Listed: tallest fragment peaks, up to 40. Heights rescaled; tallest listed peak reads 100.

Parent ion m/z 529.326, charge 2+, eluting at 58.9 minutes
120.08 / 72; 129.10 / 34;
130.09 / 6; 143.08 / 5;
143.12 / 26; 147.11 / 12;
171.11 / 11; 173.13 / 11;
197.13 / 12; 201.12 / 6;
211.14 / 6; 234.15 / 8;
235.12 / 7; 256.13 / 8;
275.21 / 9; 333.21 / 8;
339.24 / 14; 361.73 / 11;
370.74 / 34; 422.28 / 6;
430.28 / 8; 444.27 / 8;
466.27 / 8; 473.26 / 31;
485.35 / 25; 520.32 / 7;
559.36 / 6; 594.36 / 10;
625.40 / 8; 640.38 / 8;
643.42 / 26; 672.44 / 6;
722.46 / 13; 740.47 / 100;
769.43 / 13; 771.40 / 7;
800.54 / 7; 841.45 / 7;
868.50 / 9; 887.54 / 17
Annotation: [(147.11, "y1"), (275.21, "y2"), (485.35, "y4"), (643.42, "y6"), (740.47, "y7"), (370.74, "y7++"), (887.54, "y8"), (444.27, "y8++"), (171.11, "b2"), (129.10, "y1-H2O"), (130.09, "y1-NH3"), (625.40, "y6-H2O"), (722.46, "y7-H2O"), (361.73, "y7-H2O++"), (143.12, "a2"), (520.32, "p-H2O++"), (211.14, "int. PL"), (256.13, "int. PGT"), (339.24, "int. PLK"), (466.27, "int. PGTPL"), (594.36, "int. PGTPLK"), (120.08, "immonium F")]
Leading candidate: GIFPGTPLKK [confident, 99%]
Monoisotopic mass: 1056.6332 Da; Bond coverage: 6 of 9; Protein match: Proline and serine-rich protein 1 (PROSER1, Q86XN7)

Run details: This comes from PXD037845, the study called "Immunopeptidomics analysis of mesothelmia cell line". The biological source of the sample is Homo sapiens. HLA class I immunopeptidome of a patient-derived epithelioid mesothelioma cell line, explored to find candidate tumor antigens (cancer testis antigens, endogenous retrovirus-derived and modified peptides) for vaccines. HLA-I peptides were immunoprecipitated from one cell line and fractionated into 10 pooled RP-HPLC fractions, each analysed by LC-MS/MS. Enzyme: none (no digestion step). Spectra were acquired on Orbitrap Fusion.